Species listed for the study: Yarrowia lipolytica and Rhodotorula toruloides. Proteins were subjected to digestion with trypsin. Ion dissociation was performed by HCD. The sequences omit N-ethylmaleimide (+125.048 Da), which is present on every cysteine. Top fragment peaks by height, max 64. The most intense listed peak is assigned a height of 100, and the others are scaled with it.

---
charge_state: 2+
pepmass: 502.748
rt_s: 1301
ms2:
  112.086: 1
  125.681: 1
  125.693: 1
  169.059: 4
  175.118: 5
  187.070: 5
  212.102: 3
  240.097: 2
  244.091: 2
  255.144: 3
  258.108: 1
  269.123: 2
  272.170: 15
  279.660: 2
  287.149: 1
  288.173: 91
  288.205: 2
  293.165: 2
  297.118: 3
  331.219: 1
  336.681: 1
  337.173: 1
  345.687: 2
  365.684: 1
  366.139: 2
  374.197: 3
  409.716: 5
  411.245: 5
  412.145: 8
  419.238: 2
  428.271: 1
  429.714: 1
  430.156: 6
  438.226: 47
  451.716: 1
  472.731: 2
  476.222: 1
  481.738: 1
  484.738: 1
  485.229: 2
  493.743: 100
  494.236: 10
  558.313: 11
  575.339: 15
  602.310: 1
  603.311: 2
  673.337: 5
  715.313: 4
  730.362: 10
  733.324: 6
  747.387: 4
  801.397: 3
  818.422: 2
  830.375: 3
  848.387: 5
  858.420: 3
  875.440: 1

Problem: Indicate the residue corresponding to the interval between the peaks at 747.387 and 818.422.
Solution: The residue matching the gap of 71.035 is alanine (A), residue mass 71.037.

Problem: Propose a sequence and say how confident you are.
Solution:
1. EGAGDFRPR	99%

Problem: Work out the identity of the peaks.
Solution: 112.086 immonium R-NH3 | 169.059 b2-H2O | 175.118 y1 | 187.070 b2 | 240.097 b3-H2O | 244.091 AGD internal | 255.144 y2-NH3 | 258.108 b3 | 272.170 y2 | 279.660 y4-NH3^2+ | 288.173 y4^2+ | 297.118 b4-H2O | 336.681 y5-H2O^2+ | 337.173 y5-NH3^2+ | 345.687 y5^2+ | 365.684 y6-NH3^2+ | 374.197 y6^2+ | 409.716 y7^2+ | 411.245 y3-NH3 | 412.145 b5-H2O | 428.271 y3 | 429.714 y8-NH3^2+ | 430.156 b5 | 438.226 y8^2+ | 476.222 GDFR internal | 493.743 p-H2O^2+ | 494.236 p-NH3^2+ | 558.313 y4-NH3 | 575.339 y4 | 673.337 y5-NH3 | 715.313 b7-H2O | 730.362 y6-NH3 | 733.324 b7 | 747.387 y6 | 801.397 y7-NH3 | 818.422 y7 | 830.375 b8 | 858.420 y8-NH3 | 875.440 y8

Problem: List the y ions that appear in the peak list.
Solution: y1, y2, y3, y4, y5, y6, y7 and y8.

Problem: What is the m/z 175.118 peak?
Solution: Peak at m/z 175.118, assigned y1: the last residue (R), charge 1+.